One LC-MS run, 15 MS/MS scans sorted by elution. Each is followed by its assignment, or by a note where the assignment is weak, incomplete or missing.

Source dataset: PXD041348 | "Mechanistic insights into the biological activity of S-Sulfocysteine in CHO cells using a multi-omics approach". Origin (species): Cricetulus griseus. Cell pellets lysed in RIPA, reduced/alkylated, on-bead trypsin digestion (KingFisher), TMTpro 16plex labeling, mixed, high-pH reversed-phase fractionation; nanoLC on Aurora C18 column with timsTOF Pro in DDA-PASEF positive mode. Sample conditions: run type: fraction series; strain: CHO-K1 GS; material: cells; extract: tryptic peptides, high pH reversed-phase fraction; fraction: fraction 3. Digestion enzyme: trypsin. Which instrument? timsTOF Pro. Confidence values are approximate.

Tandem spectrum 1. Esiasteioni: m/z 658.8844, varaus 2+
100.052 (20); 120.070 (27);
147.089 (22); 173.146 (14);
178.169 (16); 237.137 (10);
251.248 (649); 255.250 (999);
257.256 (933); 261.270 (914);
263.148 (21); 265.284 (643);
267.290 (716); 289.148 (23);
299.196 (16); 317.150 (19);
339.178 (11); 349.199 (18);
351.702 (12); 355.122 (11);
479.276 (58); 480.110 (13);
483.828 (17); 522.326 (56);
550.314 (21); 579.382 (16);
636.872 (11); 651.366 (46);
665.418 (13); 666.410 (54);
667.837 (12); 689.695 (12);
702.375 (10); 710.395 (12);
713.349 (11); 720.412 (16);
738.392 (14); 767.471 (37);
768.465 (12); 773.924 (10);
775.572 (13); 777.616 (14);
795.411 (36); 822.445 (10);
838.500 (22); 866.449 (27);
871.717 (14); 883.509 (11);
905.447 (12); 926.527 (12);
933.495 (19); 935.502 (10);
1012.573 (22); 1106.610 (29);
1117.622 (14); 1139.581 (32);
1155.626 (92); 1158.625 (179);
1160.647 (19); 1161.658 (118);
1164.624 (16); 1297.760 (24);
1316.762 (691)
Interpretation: (+304.21)-SSATSGAK(+304.21)
Estimated probability: 90%
Marked peaks: 479.276 = b2, 522.326 = a3, 550.314 = b3, 579.382 = y3, 651.366 = b4, 666.410 = y4, 710.395 = a5, 738.392 = b5, 767.471 = y5, 795.411 = b6, 838.500 = y6, 866.449 = b7, 1316.762 = prec

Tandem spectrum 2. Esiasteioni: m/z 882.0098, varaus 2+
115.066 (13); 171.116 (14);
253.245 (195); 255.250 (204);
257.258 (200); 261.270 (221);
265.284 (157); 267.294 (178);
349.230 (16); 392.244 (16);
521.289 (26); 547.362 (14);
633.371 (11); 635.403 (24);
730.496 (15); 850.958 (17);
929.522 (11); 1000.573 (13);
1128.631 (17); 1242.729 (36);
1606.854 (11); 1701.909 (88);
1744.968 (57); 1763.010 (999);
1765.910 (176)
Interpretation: (+304.21)-SEPPTLAQPSK(+304.21)
Estimated probability: 90%
Marked peaks: 392.244 = b1, 521.289 = b2, 635.403 = y3, 929.522 = b6, 1000.573 = b7, 1128.631 = b8, 1242.729 = y9, 1763.010 = prec

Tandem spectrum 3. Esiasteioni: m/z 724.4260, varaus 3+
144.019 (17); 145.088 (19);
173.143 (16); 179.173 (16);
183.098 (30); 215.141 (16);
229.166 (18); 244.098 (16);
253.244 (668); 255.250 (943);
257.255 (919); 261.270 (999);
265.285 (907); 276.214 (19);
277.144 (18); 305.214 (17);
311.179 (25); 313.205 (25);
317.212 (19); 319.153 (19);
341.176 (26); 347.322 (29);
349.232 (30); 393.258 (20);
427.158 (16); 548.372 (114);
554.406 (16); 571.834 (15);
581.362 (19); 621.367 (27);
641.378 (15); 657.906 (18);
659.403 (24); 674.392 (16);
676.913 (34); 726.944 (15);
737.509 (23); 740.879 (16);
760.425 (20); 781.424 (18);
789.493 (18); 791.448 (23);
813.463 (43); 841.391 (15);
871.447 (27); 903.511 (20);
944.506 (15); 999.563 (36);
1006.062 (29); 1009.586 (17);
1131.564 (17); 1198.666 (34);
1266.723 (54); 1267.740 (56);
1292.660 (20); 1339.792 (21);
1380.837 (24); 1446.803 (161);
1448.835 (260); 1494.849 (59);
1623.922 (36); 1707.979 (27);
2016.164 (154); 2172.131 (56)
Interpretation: (+304.21)-K(+304.21)IGAC(+57.02)ELNEPK(+304.21)
Estimated probability: 90%
Marked peaks: 305.214 = tag ion, 548.372 = y2, 659.403 = y3-H2O, 737.509 = b1, 791.448 = y4, 1267.740 = b6, 1380.837 = b7, 1494.849 = b8, 1623.922 = b9

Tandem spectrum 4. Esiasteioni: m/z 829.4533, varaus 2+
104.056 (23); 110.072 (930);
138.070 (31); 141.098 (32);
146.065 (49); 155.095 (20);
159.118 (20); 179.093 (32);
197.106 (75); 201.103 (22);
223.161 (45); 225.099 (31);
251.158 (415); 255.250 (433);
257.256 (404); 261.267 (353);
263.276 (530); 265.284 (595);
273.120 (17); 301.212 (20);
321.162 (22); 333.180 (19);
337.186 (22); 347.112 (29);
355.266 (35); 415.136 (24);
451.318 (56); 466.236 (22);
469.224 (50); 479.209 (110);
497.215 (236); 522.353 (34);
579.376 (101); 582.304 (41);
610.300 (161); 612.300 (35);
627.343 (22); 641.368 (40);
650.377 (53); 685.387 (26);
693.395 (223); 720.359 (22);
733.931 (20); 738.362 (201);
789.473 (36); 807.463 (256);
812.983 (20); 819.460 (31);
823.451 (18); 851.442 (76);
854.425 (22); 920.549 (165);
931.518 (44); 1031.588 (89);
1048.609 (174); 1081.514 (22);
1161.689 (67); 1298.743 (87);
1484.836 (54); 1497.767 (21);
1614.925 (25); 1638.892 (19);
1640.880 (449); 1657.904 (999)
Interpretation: (+42.01)-MVSHLQLNNGAK(+304.21)
Estimated probability: 99%
Marked peaks: 110.072 = H immonium, 146.065 = a1, 451.318 = y1, 466.236 = internal-SHLQ, 469.224 = a4, 479.209 = b4-H2O, 497.215 = b4, 522.353 = y2, 579.376 = y3, 582.304 = a5, 610.300 = b5, 641.368 = y9-NH3++, 693.395 = y10++, 720.359 = b6-H2O, 733.931 = y11-H2O++, 738.362 = b6, 807.463 = y5, 823.451 = a7, 851.442 = b7, 920.549 = y6, 1031.588 = y7-NH3, 1048.609 = y7, 1161.689 = y8, 1298.743 = y9, 1484.836 = y11, 1657.904 = prec

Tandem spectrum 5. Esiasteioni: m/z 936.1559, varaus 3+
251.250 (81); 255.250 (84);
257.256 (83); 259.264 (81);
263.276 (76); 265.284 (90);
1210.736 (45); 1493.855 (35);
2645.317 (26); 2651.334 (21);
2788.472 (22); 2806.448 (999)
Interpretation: (+304.21)-GSESLK(+304.21)PWPDATTYSTGSASR
Estimated probability: 60%
Marked peaks: 1210.736 = b6, 1493.855 = b8, 2806.448 = prec

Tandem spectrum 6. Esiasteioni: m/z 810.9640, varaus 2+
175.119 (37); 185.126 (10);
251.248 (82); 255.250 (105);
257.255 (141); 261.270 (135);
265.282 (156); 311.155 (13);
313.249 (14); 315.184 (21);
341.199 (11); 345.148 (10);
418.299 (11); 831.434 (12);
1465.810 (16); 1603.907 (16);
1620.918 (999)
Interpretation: (+304.21)-LATSLGASEQALR
Estimated probability: 90%
Marked peaks: 175.119 = y1, 418.299 = b1, 831.434 = y8, 1620.918 = prec

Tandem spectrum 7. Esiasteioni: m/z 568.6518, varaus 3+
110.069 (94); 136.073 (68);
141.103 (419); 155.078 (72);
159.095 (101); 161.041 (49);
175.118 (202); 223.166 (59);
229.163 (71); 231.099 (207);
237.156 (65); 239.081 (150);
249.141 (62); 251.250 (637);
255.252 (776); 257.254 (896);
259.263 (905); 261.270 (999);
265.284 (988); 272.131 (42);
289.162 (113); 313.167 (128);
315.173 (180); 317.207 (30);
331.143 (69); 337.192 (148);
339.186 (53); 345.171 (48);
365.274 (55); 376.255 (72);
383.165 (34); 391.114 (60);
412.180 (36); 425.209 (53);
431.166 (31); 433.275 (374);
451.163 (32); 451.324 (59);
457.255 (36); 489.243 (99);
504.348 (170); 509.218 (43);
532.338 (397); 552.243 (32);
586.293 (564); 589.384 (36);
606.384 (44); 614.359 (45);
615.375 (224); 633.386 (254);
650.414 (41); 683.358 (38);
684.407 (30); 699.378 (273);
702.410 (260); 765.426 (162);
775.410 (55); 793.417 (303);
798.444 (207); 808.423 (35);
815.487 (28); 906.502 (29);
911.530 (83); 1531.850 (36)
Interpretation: (+304.21)-AGVTC(+57.02)IVLPAENR
Estimated probability: 99%
Marked peaks: 175.118 = y1, 272.131 = y2-NH3, 289.162 = y2, 376.255 = b1, 412.180 = internal-PAEN, 433.275 = b2, 489.243 = y4, 504.348 = a3, 532.338 = b3, 586.293 = y5, 615.375 = b4-H2O, 633.386 = b4, 699.378 = y6, 765.426 = a5, 775.410 = b5-H2O, 793.417 = b5, 798.444 = y7, 906.502 = b6, 911.530 = y8

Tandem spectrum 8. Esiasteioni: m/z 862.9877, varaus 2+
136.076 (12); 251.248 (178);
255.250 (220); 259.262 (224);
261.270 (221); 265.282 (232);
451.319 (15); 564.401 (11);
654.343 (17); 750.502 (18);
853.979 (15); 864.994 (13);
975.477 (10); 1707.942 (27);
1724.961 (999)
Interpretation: (+304.21)-FSDSYASVIK(+304.21)
Estimated probability: 90%
Marked peaks: 136.076 = Y immonium, 451.319 = y1, 564.401 = y2, 654.343 = b3, 750.502 = y4, 853.979 = prec-H2O++, 975.477 = b6, 1724.961 = prec

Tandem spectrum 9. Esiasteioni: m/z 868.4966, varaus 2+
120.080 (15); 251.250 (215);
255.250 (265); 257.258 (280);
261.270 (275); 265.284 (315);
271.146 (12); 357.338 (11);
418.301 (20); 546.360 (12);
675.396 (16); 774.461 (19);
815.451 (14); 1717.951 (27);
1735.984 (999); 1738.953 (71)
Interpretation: (+304.21)-IQEVFSNYK(+304.21)
Estimated probability: 90%
Marked peaks: 120.080 = F immonium, 418.301 = b1, 546.360 = b2, 675.396 = b3, 774.461 = b4, 815.451 = y4, 1735.984 = prec

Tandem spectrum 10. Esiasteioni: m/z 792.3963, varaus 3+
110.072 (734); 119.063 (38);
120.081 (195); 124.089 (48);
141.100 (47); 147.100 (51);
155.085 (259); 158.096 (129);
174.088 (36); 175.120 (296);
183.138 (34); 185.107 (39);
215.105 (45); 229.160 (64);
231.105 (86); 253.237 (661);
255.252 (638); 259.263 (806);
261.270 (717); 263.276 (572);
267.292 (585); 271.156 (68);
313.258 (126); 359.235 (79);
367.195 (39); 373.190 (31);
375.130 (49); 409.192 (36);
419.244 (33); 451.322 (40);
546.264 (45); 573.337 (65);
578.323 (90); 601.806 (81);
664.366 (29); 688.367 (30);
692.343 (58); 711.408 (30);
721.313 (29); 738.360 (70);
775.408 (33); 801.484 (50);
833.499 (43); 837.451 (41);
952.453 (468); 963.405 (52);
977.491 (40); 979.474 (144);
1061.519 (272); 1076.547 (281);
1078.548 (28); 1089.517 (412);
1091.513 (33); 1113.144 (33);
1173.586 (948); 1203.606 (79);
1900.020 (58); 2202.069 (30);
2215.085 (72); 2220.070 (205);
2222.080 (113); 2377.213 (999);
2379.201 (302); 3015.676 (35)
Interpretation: (+304.21)-C(+57.02)LC(+57.02)VDHLPPGFSDVDALR
Estimated probability: 99%
Marked peaks: 110.072 = H immonium, 120.081 = F immonium, 175.120 = y1, 359.235 = y3, 373.190 = internal-LC(+57.02)V, 573.337 = y5, 578.323 = b2, 601.806 = b7++, 688.367 = y6, 738.360 = b3, 775.408 = y7, 952.453 = b5, 979.474 = y9, 1061.519 = a6, 1076.547 = y10, 1089.517 = b6, 1173.586 = y11

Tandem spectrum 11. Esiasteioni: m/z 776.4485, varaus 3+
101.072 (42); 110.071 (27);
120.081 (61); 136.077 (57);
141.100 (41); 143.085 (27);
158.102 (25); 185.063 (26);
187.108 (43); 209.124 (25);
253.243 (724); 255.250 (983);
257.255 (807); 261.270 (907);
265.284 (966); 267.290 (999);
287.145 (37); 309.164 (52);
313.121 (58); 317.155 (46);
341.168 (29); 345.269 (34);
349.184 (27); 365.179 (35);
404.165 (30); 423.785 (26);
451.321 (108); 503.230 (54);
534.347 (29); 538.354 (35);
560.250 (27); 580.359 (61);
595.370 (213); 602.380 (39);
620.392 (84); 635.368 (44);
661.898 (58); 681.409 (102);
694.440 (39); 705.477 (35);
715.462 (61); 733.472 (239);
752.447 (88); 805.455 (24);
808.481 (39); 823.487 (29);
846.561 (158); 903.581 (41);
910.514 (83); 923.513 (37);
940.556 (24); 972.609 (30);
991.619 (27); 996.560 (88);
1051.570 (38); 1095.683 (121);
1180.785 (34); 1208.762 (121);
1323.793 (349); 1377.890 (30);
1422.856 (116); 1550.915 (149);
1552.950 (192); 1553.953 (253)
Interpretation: (+304.21)-TLTLLGSQADISAATEK(+304.21)
Estimated probability: 90%
Marked peaks: 101.072 = Q immonium, 451.321 = y1, 580.359 = y2, 602.380 = b3-H2O, 620.392 = b3, 681.409 = y3, 705.477 = a4, 715.462 = b4-H2O, 733.472 = b4, 752.447 = y4, 823.487 = y5, 846.561 = b5, 903.581 = b6, 910.514 = y6, 972.609 = b7-H2O

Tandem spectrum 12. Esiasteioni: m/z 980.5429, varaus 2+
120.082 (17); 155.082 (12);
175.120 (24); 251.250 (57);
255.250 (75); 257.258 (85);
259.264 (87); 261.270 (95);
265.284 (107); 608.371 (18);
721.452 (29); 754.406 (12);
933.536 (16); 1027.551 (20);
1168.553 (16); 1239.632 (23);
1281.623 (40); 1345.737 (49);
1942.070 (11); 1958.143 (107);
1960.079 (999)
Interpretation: (+304.21)-GFVLPDTPQGLVGEAR
Estimated probability: 90%
Marked peaks: 120.082 = F immonium, 175.120 = y1, 608.371 = b3, 721.452 = b4, 933.536 = b6, 1027.551 = y10, 1239.632 = y12, 1960.079 = prec

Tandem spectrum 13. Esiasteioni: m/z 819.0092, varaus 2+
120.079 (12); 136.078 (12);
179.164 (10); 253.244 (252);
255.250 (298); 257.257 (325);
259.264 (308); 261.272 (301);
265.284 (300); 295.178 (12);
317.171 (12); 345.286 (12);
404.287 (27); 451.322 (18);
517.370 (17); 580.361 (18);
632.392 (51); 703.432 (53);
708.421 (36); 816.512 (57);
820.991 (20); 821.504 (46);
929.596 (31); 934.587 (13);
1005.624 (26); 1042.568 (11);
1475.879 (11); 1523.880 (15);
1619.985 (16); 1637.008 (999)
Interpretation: (+304.21)-VLDAIIQEK(+304.21)
Estimated probability: 90%
Marked peaks: 404.287 = b1, 451.322 = y1, 517.370 = b2, 580.361 = y2, 632.392 = b3, 703.432 = b4, 708.421 = y3, 816.512 = b5, 821.504 = y4, 929.596 = b6, 934.587 = y5, 1005.624 = y6, 1637.008 = prec

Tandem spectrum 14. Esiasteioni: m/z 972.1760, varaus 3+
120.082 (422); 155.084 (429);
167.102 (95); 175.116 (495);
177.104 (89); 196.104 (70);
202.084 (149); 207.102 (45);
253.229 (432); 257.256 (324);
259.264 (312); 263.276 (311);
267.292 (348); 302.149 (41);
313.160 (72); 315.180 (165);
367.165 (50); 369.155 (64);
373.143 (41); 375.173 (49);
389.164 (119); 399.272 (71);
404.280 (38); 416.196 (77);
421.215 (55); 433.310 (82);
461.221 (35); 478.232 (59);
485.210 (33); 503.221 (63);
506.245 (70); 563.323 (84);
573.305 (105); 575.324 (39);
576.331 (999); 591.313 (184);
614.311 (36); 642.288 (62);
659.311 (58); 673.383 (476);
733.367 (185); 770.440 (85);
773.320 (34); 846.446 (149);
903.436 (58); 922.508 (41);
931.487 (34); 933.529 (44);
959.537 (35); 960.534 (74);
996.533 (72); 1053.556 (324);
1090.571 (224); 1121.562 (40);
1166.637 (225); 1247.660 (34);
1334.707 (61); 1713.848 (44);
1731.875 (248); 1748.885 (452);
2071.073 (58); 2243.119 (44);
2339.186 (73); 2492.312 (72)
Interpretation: (+304.21)-VGDPPPEGLPGFNSGVMLLNLEAMR
Estimated probability: 99%
Marked peaks: 120.082 = F immonium, 175.116 = y1, 202.084 = internal-NS, 302.149 = internal-PGF, 404.280 = b1, 416.196 = internal-PGFN, 433.310 = a2, 478.232 = internal-PPPEG, 503.221 = internal-PGFNS, 506.245 = y4, 576.331 = b3, 591.313 = internal-PPPEGL, 673.383 = b4, 733.367 = y6, 770.440 = b5, 846.446 = y7, 931.487 = y17++, 959.537 = y8, 996.533 = b7, 1053.556 = b8, 1090.571 = y9, 1121.562 = y21++, 1166.637 = b9, 1731.875 = y16-NH3, 1748.885 = y16, 2339.186 = y22

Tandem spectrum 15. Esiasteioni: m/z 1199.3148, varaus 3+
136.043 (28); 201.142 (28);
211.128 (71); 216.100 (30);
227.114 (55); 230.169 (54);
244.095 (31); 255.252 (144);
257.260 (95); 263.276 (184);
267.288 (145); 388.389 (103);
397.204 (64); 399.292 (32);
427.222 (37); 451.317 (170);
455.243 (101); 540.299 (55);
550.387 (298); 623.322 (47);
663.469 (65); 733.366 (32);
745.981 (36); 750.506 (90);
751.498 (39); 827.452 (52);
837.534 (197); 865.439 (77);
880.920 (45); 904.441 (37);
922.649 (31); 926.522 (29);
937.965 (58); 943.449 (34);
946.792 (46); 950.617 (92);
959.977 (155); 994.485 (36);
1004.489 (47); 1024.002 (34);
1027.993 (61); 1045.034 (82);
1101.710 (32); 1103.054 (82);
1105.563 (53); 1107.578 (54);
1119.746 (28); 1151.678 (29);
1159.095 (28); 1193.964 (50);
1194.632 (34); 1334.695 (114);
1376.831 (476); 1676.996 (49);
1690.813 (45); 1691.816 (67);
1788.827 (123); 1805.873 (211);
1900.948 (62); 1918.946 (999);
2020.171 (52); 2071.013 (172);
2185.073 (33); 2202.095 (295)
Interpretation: (+304.21)-C(+57.02)SALEELNLENNNISTLPESLLSSLVK(+304.21)
Estimated probability: 99%
Marked peaks: 451.317 = y1, 540.299 = internal-PESLL, 550.387 = y2, 623.322 = b3, 663.469 = y3, 750.506 = y4, 837.534 = y5, 865.439 = b5, 950.617 = y6, 994.485 = b6, 1107.578 = b7, 1334.695 = b9, 1376.831 = y10, 1691.816 = b12, 1788.827 = b13-NH3, 1805.873 = b13, 1900.948 = b14-H2O, 1918.946 = b14, 2202.095 = b17-H2O